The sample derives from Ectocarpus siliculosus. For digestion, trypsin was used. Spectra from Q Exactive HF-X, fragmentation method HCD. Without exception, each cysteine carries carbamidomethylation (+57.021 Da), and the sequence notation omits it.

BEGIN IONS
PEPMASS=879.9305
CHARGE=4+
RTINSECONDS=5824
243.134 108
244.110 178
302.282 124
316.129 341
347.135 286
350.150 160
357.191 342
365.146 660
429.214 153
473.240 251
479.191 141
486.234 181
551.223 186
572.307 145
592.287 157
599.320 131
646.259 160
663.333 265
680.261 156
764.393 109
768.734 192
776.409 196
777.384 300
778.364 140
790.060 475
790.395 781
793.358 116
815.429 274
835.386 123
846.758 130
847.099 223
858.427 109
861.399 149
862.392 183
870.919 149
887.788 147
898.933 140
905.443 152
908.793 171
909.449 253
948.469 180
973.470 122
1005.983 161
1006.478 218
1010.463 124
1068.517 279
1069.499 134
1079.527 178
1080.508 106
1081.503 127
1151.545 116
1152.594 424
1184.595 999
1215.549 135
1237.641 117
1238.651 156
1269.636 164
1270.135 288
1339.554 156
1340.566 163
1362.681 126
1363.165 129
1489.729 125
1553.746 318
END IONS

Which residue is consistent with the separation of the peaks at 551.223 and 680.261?
A residue mass of 129.043, that of glutamate (E), matches the observed gap of 129.038.

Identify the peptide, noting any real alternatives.
NSYWELWGLPLFDVKDPAAVM(ox)YELAECRK
Match probability: 99%

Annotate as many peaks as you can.
y20 2+ at 1184.595, y20 3+ isotope at 790.395, b3 at 365.146, y20 3+ at 790.060, y20-CH4SO 2+ at 1152.594, internal-LWG at 357.191, internal-WE at 316.129, y13 at 1553.746, y13 2+ at 777.384, y22 2+ isotope at 1270.135, b3-H2O at 347.135, y8 at 1068.517, y5 at 663.333, internal-PLFD at 473.240, y22 3+ isotope at 847.099, y17 2+ isotope at 1006.478, y6 at 776.409, b4 at 551.223, y12 3+ at 486.234, y16 2+ at 948.469, internal-WG at 244.110, y18 2+ at 1079.527, y23 3+ at 908.793, y22 2+ at 1269.636, y17 2+ at 1005.983, internal-YW at 350.150, y4 at 592.287, b5 at 680.261, internal-WEL at 429.214, y7 at 905.443, internal-PLFDV at 572.307, internal-YWE at 479.191, y15 2+ at 898.933, y9 at 1215.549, y22 3+ at 846.758, y23 2+ at 1362.681, b12-NH3 at 1489.729, b16-H2O 2+ at 973.470, y22-CH4SO 2+ at 1237.641, b6 at 793.358, y9-CH4SO at 1151.545, internal-EL at 243.134